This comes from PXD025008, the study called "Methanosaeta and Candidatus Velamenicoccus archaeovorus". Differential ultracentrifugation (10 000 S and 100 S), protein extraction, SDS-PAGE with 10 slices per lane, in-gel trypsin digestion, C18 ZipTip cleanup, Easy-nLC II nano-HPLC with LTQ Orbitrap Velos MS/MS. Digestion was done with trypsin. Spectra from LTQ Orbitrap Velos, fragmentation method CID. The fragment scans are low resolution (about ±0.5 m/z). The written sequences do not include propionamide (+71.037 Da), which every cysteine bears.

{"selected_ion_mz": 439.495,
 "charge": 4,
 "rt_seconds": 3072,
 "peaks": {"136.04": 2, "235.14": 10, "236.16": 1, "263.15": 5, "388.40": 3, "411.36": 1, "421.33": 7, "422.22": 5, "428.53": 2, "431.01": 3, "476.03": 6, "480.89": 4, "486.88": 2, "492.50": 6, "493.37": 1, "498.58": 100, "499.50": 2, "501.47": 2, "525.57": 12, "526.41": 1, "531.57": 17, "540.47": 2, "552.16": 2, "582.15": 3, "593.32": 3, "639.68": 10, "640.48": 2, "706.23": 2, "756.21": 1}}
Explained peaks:
m/z 492.50: y4
m/z 476.03: y8++
m/z 525.57: y9++
m/z 582.15: y10++
m/z 388.40: y10+++
m/z 639.68: y11++
m/z 498.58: y13+++
m/z 263.15: b2
m/z 593.32: b5
m/z 540.47: b9++
m/z 235.14: a2
m/z 531.57: y14+++ or b9-H2O++
m/z 493.37: y4 M+1
Candidates:
1. YVSQDLVHHIAFVVK [0.99]
Modified residues: none
Elemental formula: C83H127N21O21
Calculated monoisotopic mass: 1753.9515 Da
Cleavages seen: 7 of 14
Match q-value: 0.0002
Residues whose order the peaks leave open: Y1-V2, S3-Q4, I10-A11, F12-K15